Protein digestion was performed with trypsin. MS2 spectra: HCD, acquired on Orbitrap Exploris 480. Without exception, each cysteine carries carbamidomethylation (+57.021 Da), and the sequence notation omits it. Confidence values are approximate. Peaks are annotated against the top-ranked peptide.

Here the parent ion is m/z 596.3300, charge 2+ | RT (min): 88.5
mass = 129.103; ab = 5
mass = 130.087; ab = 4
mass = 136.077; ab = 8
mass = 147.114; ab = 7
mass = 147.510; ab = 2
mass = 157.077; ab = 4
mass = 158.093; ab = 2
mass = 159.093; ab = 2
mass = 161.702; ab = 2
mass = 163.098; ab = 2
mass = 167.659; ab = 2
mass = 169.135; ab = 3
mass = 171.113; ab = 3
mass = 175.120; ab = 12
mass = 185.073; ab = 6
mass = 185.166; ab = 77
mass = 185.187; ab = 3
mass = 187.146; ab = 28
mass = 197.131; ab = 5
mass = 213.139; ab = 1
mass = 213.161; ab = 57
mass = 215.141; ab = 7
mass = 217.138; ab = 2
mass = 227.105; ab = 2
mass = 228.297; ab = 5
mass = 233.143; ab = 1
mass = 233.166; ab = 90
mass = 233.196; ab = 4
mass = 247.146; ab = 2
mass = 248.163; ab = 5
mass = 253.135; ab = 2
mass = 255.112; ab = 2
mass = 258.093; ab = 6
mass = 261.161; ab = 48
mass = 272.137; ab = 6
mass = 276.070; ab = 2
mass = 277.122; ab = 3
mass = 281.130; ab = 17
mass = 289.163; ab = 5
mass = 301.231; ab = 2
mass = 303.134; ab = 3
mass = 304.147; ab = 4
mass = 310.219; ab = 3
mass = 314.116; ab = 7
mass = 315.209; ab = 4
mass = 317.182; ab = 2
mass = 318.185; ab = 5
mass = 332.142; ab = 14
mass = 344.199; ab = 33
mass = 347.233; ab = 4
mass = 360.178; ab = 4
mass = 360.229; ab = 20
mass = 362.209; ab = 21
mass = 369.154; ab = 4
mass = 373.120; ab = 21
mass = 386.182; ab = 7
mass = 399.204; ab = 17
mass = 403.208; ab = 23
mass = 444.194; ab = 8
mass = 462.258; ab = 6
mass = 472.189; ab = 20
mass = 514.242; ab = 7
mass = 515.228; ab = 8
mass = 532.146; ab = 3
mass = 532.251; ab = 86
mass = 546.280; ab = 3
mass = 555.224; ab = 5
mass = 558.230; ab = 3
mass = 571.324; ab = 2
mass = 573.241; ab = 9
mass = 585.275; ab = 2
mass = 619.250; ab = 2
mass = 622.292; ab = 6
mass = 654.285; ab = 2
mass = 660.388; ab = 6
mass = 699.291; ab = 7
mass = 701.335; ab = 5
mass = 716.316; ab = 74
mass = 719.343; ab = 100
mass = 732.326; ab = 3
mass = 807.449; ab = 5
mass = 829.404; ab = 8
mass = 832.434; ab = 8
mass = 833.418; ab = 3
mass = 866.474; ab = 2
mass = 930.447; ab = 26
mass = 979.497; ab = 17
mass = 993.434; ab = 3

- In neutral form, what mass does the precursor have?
  1190.645 Da = 2 × (m/z − 1.00728).

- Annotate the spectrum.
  {"y1": 147.114, "y2": 248.163, "y3": 347.233, "y4": 462.258, "y5": 622.292, "y6": 719.343, "y6^2": 360.178, "y7": 832.434, "y8": 979.497, "b2": 213.161, "b3": 360.229, "y1-H2O": 129.103, "y1-NH3": 130.087, "y5-NH3^2": 303.134, "y6-H2O": 701.335, "a2": 185.166, "int. PCD": 373.120, "int. PCDV": 472.189, "int. PCDVT": 573.241}

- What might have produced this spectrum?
  VIFIPCDVTK (prob. 0.99)

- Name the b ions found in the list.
  b2 and b3.